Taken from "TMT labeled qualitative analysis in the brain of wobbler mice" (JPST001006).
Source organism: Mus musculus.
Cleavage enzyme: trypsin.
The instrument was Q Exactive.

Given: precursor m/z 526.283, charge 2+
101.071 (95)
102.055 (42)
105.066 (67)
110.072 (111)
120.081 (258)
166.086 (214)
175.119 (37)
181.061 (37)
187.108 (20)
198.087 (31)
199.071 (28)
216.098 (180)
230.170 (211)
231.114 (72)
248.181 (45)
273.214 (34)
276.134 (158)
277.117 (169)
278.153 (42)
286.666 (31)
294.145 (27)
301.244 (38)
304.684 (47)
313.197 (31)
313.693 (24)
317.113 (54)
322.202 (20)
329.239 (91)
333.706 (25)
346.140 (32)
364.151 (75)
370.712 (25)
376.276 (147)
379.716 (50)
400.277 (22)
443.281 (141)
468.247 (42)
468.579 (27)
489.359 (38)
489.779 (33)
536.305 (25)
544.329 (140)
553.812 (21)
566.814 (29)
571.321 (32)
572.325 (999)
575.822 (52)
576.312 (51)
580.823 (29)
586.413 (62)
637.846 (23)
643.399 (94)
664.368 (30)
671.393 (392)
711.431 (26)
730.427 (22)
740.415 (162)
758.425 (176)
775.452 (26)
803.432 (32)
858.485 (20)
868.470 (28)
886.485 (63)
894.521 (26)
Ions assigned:
- y(1), 166.09
- y(2), 294.15
- b(1), 329.24
- b(2), 443.28
- b(3), 572.33
- b(4), 671.39
- b(5), 758.43
- b(6), 886.49
- y(2)-H2O, 276.13
- y(2)-NH3, 277.12
- y(3)-NH3, 364.15
- b(5)-H2O, 740.42
- b(6)-H2O, 868.47
- a(1), 301.24
- a(3), 544.33
- a(4), 643.40
- a(5), 730.43
- a(6), 858.49
- internal VS, 187.11
- internal SQ-H2O, 198.09
- internal SQ, 216.10
- imm Q, 101.07
- imm E, 102.06
- imm F, 120.08
- whole tag, 230.17
Top hit: (tmt)-VNEVSQF
Est. probability: 99%
Formula: C44[13C]4H75N10[15N]O15; Intensity explained: 71%; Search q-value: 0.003; Organism: Mus musculus